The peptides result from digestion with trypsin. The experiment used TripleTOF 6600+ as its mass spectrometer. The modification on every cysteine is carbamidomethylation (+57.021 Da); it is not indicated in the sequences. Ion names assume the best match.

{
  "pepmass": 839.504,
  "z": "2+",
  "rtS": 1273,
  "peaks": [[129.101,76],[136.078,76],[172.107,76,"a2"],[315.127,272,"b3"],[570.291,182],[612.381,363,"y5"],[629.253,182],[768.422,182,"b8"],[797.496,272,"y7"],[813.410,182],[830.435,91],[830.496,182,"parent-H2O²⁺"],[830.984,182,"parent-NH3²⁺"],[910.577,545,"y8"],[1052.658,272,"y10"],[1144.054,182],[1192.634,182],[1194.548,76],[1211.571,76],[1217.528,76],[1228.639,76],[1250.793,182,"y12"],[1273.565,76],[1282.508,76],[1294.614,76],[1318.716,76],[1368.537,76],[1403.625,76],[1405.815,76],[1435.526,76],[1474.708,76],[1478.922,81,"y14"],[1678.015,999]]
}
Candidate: QADIVVAAIGKPQVIR (90%)
Bond coverage: 7 of 15 | Residues whose order the peaks leave open: Q1-A2, G10-K11, P12-R16